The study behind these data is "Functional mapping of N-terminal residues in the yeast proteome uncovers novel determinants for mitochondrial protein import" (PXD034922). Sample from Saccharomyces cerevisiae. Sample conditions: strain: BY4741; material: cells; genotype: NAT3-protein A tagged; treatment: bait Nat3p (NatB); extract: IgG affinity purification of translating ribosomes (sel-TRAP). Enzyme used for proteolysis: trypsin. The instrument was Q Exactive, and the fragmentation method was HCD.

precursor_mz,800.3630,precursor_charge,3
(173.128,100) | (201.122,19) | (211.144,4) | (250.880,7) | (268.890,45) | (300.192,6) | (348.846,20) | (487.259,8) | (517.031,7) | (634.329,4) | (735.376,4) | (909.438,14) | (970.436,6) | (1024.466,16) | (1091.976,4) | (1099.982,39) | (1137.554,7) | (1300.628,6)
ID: SISGDASETNHYIDSSTFGPASR (90%)
Modified residues: none
Molecular formula: C100H151N29O40
Intensity explained: 71%
Bond coverage: 9 of 22
Protein match: Putative RNA-binding protein involved in heterochromatin assembly (NRP1, P32770)
Peak identities: 487.259 is y5, 634.329 is y6, 735.376 is y7, 909.438 is y9, 1024.466 is y10, 1137.554 is y11, 1300.628 is y12, 970.436 is y18^2, 1099.982 is y21^2, 201.122 is b2, 173.128 is a2